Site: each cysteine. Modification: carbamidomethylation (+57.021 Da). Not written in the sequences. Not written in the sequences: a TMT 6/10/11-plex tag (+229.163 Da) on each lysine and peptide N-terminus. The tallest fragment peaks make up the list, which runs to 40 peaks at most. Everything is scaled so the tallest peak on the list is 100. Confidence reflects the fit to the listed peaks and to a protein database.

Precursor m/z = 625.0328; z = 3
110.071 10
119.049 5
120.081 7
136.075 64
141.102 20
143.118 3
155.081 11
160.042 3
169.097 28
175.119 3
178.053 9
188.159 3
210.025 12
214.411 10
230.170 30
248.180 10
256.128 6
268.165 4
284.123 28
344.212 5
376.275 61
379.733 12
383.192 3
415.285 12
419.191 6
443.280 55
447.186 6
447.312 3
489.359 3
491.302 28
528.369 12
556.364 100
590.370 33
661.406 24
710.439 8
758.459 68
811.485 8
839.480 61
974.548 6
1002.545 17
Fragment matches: [(136.075, "Imm-Y"), (141.102, "internal PA-CO"), (155.081, "internal PG"), (169.097, "internal PA"), (230.170, "cleaved tag"), (268.165, "internal IPG"), (284.123, "internal PGE"), (344.212, "b2"), (376.275, "y1"), (379.733, "y5^2"), (383.192, "internal PAVD"), (415.285, "a3"), (443.280, "b3"), (447.186, "internal PGEY"), (491.302, "y2"), (528.369, "a4"), (556.364, "b4"), (590.370, "y3"), (661.406, "y4"), (710.439, "b6"), (758.459, "y5"), (811.485, "a7"), (839.480, "b7"), (974.548, "a8"), (1002.545, "b8")]
Call: GGVIPGEYIPAVDK
Certainty: 99%
Modifications: only the fixed ones
Calculated mass: 1872.0762 Da
Intensity explained: 89%
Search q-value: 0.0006
Neutral mass: 1872.077 Da
Order taken from the database: G1-G2, P5-G6

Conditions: The protein sample was treated with trypsin for digestion.